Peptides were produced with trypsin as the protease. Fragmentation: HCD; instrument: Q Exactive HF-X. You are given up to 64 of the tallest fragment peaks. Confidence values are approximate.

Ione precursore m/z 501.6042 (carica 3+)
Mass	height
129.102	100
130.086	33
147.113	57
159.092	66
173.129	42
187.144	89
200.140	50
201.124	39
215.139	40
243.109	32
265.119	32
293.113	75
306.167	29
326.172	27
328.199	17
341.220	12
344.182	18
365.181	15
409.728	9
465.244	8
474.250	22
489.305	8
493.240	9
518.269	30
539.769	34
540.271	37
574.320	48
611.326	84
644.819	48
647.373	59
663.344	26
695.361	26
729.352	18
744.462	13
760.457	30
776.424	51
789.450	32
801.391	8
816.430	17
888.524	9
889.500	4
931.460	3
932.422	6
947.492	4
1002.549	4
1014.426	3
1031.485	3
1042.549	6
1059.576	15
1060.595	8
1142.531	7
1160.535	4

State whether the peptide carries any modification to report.
None to report.

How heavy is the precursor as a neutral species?
1501.791 Da, obtained as 3 × (m/z − 1.00728).

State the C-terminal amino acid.
Lysine, K.

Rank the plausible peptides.
LSGWGNVSKPAGTTK
P(correct): 99%

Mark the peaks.
129.102: y1-H2O, 130.086: y1-NH3, 147.113: y1, 159.092: W immonium, 173.129: a2, 201.124: b2, 465.244: b9²⁺, 574.320: y6, 695.361: y14²⁺, 789.450: y8, 801.391: b8, 888.524: y9, 1002.549: y10, 1042.549: y11-NH3, 1059.576: y11

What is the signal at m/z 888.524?
m/z 888.524 is y9: the last 9 residues (VSKPAGTTK), charge 1+.